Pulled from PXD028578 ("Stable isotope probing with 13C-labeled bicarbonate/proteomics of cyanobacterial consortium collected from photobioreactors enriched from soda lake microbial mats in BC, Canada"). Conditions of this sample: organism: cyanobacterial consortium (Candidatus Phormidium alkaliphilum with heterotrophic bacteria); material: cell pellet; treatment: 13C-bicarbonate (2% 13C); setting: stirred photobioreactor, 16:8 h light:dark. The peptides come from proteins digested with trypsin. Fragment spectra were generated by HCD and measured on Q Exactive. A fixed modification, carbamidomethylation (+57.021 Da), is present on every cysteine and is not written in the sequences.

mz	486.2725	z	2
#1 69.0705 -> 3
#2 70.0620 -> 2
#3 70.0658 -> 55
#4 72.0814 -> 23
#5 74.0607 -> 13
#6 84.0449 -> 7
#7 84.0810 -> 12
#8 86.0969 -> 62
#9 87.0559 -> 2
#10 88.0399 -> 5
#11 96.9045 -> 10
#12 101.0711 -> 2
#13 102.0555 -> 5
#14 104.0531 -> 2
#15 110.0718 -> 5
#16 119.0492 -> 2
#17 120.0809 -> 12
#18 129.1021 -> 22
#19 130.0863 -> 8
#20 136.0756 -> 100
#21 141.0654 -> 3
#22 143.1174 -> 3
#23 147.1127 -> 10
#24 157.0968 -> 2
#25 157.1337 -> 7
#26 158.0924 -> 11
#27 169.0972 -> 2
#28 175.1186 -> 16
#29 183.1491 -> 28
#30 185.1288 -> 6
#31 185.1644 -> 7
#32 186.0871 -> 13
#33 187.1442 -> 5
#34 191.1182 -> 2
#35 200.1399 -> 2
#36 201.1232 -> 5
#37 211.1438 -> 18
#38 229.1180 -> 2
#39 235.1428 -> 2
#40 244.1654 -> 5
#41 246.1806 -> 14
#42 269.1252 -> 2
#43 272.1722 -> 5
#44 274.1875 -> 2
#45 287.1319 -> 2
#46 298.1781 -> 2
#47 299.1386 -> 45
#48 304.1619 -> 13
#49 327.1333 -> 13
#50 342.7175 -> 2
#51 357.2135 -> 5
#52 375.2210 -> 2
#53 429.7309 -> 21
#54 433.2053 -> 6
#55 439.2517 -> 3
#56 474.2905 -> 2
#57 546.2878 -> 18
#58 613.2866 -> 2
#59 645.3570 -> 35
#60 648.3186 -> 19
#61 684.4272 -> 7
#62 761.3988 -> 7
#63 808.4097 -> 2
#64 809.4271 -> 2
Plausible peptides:
* IPLSADEVK (0.99)
Modified residues: none; Chemical formula: C43H74N10O15; Monoisotopic mass: 970.5335 Da; Bond coverage: 6 of 8; Measured neutral mass: 970.530 Da; Order taken from the database: S4-D6
Peak labels:
  147.1127 y1
  246.1806 y2
  375.2210 y3
  648.3186 y6
  761.3988 y7
  429.7309 y8 2+
  211.1438 b2
  129.1021 y1-H2O
  130.0863 y1-NH3
  357.2135 y3-H2O
  183.1491 a2
  298.1781 PLS internal
  70.0658 P immonium
  72.0814 V immonium
  84.0449 E-H2O immonium
  84.0810 K-NH3 immonium
  86.0969 L/I immonium
  88.0399 D immonium
  102.0555 E immonium